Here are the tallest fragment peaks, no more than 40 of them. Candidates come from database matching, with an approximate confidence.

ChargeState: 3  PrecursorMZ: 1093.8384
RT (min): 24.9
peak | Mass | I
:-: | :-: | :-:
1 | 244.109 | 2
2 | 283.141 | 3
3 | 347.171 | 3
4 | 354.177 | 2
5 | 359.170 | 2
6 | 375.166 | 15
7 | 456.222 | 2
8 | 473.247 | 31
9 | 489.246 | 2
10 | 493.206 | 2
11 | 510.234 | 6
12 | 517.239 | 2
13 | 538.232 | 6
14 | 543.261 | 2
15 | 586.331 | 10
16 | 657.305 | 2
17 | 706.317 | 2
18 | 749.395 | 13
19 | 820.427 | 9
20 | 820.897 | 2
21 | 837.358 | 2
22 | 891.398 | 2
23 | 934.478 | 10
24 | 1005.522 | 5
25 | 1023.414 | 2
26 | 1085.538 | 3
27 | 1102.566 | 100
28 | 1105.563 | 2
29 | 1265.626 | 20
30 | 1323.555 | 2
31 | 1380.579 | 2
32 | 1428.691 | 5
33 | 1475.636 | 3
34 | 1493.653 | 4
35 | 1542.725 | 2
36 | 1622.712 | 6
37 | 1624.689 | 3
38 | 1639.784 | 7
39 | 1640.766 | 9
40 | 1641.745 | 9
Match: GLGWEYMGEWNGLFPNYYPANAYLPGGSR, tentative / GIGWEYMGEWNGLFPNYYPANAYLPGGSR, tentative
The sequence fits with Ile and with Leu.
Neutral mass: 3278.493 Da
Labelled peaks (top candidate):
- 473.25: y5
- 586.33: y6 +L
- 749.40: y7 +Y
- 820.43: y8 +A
- 934.48: y9 +N
- 1005.52: y10 +A
- 1102.57: y11 +P
- 1265.63: y12 +Y
- 1428.69: y13 +Y
- 1542.73: y14 +N
- 1639.78: y15 +P
- 543.26: b5
- 706.32: b6 +Y
- 837.36: b7 +M
- 1023.41: b9 +GE
- 1323.56: b11 +WN
- 1380.58: b12 +G
- 1493.65: b13 +L
- 359.17: y4-NH3
- 456.22: y5-NH3
- 1085.54: y11-NH3
- 1475.64: b13-H2O
- 1622.71: b14-H2O
- 244.11: internal-GW
- 283.14: internal-PAN
- 354.18: internal-PANA
- 375.17: internal-PNY
- 517.24: internal-PANAY
- 538.23: internal-PNYY

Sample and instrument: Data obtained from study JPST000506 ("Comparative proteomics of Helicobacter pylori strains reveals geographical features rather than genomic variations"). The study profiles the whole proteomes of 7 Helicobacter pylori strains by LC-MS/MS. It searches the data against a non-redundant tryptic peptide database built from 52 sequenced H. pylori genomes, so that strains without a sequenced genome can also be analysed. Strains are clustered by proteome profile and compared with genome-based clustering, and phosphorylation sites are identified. Sample details: organism: Helicobacter pylori. Protein cleavage by trypsin.